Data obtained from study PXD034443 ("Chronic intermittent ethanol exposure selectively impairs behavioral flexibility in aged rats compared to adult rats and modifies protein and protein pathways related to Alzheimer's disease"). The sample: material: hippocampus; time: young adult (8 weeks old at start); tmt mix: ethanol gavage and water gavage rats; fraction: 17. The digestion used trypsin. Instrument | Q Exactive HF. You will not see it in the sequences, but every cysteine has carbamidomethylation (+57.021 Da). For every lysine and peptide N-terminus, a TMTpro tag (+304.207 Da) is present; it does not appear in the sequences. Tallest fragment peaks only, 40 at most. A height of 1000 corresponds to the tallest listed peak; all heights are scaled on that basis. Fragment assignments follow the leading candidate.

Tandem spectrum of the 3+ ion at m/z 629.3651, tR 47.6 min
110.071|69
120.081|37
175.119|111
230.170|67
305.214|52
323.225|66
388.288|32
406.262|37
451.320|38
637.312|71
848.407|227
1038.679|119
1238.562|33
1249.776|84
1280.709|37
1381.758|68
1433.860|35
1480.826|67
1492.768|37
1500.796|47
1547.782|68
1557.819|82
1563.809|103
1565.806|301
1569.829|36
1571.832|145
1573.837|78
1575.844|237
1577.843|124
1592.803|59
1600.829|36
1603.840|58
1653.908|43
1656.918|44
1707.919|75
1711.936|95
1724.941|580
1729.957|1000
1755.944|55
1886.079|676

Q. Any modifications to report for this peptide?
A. No, none.

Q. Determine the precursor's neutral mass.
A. Applying (m/z − 1.00728) × 3 yields 1885.073 Da.

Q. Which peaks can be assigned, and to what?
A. immonium F 120.081, y(1) 175.119, intact tag 305.214, b(1) 406.262, y(5) 637.312, y(7) 848.407, b(4) 1038.679, b(6) 1249.776, y(8) 1280.709, y(9) 1381.758, b(8) 1433.860, y(10) 1480.826, precursor 1886.079

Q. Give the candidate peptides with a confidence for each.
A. TVTKPNPSFMR, 99%

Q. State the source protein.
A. protein-serine/threonine phosphatase (Ssh2, A0ABK0L091), residues 454 to 464.

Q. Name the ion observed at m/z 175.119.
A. m/z 175.119 is y(1): the last residue (R), charge 1+.